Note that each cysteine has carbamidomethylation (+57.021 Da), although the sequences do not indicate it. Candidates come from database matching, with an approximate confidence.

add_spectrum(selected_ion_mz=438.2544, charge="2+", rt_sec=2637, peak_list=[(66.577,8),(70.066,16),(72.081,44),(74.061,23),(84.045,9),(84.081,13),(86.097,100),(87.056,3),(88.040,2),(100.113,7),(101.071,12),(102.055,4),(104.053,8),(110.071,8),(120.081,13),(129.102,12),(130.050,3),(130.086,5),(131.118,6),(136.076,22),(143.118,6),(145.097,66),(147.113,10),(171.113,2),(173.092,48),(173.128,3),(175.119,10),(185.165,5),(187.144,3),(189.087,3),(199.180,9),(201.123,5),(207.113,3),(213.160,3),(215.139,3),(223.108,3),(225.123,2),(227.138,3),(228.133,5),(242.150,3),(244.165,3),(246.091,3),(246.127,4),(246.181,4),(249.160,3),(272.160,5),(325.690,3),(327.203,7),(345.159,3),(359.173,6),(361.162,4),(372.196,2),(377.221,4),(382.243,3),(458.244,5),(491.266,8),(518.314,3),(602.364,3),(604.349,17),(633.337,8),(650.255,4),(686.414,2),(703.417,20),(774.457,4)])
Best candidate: TAVLNMVK [99%]
Elemental formula: C38H70N10O11S; Theoretical neutral mass: 874.4946 Da; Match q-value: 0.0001; Source protein: Uncharacterized protein (GL50803_0011129, A8BUY9); Location: 64-71; Precursor neutral mass: 874.494 Da; Order taken from the database: none
Assignments:
ion	m/z
Imm-L/I	86.10
a2	145.10
b2	173.09
Imm-V	72.08
a1	74.06
y6	703.42
y5	604.35
Imm-K-NH3	84.08
y1-H2O	129.10
y1	147.11
y4	491.27
Imm-M	104.05
internal VLN	327.20
internal AV-CO	143.12
internal LNM	359.17
y1-NH3	130.09
internal VL-CO	185.17
b3	272.16
internal LN	228.13
internal VLNM	458.24
y3	377.22
y2	246.18
y7	774.46
Imm-N	87.06
a3	244.17
internal NMV	345.16
internal VL	213.16
internal NM	246.09
internal AV	171.11

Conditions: Sample organism: Giardia lamblia ATCC 50803. The sample: material: trophozoite cells; medium: TYI-S-33; strain: WB-C6; genotype: parental, metronidazole sensitive. Digestion protease: trypsin. Run on Q Exactive Plus, fragmented with HCD.